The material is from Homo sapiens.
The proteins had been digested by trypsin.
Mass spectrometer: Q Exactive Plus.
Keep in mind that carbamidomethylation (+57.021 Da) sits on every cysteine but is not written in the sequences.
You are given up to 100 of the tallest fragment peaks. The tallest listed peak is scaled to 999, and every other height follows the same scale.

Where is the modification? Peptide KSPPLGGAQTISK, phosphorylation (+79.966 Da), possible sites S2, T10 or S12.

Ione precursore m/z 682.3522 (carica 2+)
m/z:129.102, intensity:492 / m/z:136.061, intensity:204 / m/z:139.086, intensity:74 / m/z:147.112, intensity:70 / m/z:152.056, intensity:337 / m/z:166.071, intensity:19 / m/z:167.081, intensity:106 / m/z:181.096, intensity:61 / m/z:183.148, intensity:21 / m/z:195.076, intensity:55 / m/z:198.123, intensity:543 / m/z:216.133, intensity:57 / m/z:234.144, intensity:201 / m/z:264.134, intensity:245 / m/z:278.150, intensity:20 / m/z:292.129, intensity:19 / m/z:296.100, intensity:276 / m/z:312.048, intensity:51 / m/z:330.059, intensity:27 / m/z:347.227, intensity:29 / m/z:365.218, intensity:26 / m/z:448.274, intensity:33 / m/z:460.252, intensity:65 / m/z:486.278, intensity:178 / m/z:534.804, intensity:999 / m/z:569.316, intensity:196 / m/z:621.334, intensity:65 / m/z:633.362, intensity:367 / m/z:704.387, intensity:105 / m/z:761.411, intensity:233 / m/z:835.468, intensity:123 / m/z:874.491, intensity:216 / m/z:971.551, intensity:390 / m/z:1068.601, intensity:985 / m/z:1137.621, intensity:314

S2 bears the modification, and the peptide is KS[Phospho]PPLGGAQTISK. S2 fits y11^2 at 534.804, y10 at 971.551 and y11 at 1068.601; the alternative, T10, fails to. The fragment evidence, y11^2 at 534.804, y10 at 971.551 and y11 at 1068.601, agrees with S2 but not with S12.

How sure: near certain
Peaks accounted for: {"129.10": "y1-H2O", "147.11": "y1", "198.12": "b2-H3PO4", "216.13": "y2-H2O", "234.14": "y2", "296.10": "b2", "347.23": "y3", "365.22": "int(PPLG)", "448.27": "y4", "460.25": "b10-H3PO4^2", "486.28": "y10^2", "534.80": "y11^2", "569.32": "y12-H3PO4^2", "633.36": "parent-H3PO4^2", "704.39": "y7", "761.41": "y8", "874.49": "y9", "971.55": "y10", "1068.60": "y11", "1137.62": "y12-H3PO4"}